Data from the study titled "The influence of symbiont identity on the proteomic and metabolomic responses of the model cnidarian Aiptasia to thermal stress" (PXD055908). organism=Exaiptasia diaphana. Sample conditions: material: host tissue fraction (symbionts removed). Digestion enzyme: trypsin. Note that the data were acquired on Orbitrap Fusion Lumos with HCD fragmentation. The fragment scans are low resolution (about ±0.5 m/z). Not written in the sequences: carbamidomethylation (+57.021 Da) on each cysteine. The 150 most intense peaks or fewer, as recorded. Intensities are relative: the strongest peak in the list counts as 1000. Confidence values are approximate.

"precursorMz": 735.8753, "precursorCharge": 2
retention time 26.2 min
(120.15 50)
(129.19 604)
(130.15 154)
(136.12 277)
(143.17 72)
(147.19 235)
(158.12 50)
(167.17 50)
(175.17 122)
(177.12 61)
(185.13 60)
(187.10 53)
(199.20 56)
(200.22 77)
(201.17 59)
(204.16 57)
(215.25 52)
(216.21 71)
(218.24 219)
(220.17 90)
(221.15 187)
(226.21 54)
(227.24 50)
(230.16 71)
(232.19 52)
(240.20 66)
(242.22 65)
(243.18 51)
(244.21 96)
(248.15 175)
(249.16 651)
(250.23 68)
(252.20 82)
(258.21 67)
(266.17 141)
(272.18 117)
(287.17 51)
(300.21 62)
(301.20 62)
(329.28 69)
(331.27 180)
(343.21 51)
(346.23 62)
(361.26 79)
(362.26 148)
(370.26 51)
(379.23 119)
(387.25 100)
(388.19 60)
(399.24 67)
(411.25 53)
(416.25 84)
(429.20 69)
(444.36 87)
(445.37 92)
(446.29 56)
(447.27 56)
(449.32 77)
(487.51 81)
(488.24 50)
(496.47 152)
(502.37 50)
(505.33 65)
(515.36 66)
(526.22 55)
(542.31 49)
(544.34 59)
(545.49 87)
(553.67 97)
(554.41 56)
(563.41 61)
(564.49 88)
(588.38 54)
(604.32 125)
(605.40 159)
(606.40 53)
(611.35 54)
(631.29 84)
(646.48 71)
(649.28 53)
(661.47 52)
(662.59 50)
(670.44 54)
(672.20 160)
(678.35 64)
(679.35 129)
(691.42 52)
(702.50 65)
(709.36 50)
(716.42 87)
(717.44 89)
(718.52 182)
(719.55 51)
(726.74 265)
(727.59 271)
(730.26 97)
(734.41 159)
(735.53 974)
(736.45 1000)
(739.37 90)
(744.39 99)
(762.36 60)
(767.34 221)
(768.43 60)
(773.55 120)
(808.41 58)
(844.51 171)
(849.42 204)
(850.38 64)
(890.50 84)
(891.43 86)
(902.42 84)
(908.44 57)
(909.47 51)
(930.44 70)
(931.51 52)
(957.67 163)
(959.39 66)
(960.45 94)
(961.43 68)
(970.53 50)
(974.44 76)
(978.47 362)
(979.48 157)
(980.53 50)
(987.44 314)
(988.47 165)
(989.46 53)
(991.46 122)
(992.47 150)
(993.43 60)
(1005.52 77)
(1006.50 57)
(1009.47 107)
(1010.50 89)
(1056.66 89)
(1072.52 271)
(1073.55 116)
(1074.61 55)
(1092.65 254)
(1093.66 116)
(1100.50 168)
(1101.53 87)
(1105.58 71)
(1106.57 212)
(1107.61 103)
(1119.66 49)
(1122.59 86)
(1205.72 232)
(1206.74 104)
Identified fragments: 129.19 is y1-H2O, 147.19 is y1, 200.22 is y2-H2O, 218.24 is y2, 248.15 is b2-H2O, 249.16 is b2-NH3, 266.17 is b2, 331.27 is y3, 361.26 is b3-H2O, 362.26 is b3-NH3, 379.23 is b3, 444.36 is y4, 449.32 is b4-NH3, 545.49 is y5, 563.41 is b5-H2O, 646.48 is y6, 678.35 is b6-H2O, 679.35 is b6-NH3, 726.74 is precursor-H2O++, 808.41 is b7-NH3, 890.50 is y8, 908.44 is b8-H2O, 1005.52 is y9, 1006.50 is y9 M+1, 1009.47 is b9-H2O, 1092.65 is y10, 1093.66 is y10 M+1, 1122.59 is b10-H2O, 1205.72 is y11, 1206.74 is y11 M+1
Sequence: QHLSDDETTILAK
Certainty: 99%
Other contenders: none
Modified residues: none; Calculated monoisotopic mass: 1469.7362 Da; Error: -0.1 ppm; Matched intensity: 27%; Backbone bonds with an ion: 10 of 12; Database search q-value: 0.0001; Precursor neutral mass: 1469.736 Da; Order not shown by the fragments: Q1-H2, D6-E7